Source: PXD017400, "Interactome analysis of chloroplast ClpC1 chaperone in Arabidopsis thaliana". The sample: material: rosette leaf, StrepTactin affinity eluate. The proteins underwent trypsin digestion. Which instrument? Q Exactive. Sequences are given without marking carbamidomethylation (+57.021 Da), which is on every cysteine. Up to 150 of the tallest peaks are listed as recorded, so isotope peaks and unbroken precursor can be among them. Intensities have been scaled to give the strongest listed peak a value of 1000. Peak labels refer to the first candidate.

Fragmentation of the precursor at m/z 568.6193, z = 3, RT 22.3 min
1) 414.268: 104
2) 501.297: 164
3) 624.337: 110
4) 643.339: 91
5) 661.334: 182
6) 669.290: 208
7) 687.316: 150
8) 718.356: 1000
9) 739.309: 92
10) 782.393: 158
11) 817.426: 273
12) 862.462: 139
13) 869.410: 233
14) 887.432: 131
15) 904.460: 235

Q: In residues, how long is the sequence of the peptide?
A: Residue count: 15.

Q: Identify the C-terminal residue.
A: K = lysine.

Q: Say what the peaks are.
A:
ion	m/z
y4	414.268
y5 +S	501.297
y6 +C	661.334
y7 +G	718.356
y8 +V	817.426
y9 +S	904.460
b5	687.316
b7 +LS	887.432
b5-18	669.290
b6-18	782.393
b7-18	869.410

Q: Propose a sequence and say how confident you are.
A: EKNWELSVGCSIPGK
Probability correct: 99%
Not ruled out: n/a